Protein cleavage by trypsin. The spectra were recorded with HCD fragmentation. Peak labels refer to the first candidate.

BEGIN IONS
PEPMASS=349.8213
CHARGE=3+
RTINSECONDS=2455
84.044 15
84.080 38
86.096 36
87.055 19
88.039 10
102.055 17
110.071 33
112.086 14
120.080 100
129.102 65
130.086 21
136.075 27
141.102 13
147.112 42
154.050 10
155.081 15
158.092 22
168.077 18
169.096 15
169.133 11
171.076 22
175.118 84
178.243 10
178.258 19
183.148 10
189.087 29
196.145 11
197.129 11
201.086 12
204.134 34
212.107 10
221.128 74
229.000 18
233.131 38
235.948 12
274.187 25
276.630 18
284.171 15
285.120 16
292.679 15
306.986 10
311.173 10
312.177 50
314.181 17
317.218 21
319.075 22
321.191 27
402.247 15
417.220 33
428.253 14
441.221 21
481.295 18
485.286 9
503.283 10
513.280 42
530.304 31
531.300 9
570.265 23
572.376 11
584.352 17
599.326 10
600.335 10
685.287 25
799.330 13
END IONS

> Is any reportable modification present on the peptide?
No, there is none to report.

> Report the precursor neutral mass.
Computed: 1046.442 Da. Method: (m/z − 1.00728) × 3.

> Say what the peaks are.
| m/z | ion |
|---|---|
| 175.12 | y1 +R |
| 312.18 | y2 +H |
| 441.22 | y3 +E |
| 570.27 | y4 +E |
| 685.29 | y5 +D |
| 799.33 | y6 +N |
| 158.09 | y1-NH3 |
| 212.11 | y3-H2O++ |
| 276.63 | y4-H2O++ |
| 221.13 | a2 |
| 84.04 | immonium E-H2O |
| 87.06 | immonium N |
| 88.04 | immonium D |
| 102.06 | immonium E |
| 110.07 | immonium H |
| 112.09 | immonium R-NH3 |
| 120.08 | immonium F |

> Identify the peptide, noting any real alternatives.
1. TFNDEEHR (0.99)

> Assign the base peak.
m/z 120.080 is labelled immonium F, which refers to the immonium ion of phenylalanine.

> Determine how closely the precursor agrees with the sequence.
Expected m/z 349.8212; deviation +0.3 ppm.

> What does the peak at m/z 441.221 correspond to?
mz=441.221; ion=y3; description=the last 3 residues (EHR), charge 1+

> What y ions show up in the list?
y1, y2, y3, y4, y5 and y6.